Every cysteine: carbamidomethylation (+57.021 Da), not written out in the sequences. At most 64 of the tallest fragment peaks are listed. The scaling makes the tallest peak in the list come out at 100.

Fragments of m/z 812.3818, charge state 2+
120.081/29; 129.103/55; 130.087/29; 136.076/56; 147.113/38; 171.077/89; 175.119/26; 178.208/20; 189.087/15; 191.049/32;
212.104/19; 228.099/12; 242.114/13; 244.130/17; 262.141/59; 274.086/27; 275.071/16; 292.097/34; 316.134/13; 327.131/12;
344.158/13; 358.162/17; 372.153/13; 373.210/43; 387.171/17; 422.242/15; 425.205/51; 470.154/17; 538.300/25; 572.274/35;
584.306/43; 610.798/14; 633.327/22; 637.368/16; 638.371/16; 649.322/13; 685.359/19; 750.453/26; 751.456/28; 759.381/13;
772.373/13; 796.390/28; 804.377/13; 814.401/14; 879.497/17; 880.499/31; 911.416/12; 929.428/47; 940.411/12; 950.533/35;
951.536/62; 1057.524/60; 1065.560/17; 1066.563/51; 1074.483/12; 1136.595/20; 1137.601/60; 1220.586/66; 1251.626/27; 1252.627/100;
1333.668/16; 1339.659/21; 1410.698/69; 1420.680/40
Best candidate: [Acetyl]-M[Oxidation]TLYKDELFYDK (prob. 99%)
Modifications: acetylation on the N-terminus and oxidation on M1
Elemental formula: C75H110N14O24S
Precursor error: -2.9 ppm
Matched intensity: 35%
Bonds covered: 10 of 11
Order not fixed by the main ion series: M1-T2
Peak assignments: immonium F (120.081); y(1)-H2O (129.103); y(1)-NH3 (130.087); immonium Y (136.076); y(1) (147.113); y(2)-H2O (244.130); y(2) (262.141); DEL internal (358.162); y(3) (425.205); y(4) (572.274); y(9)^2+ (610.798); y(5) (685.359); y(6)-H2O (796.390); y(6) (814.401); y(7)-H2O (911.416); y(7) (929.428); y(8) (1057.524); y(9) (1220.586); y(10) (1333.668)

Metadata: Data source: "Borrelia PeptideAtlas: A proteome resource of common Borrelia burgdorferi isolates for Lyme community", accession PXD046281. Derived from Borreliella burgdorferi.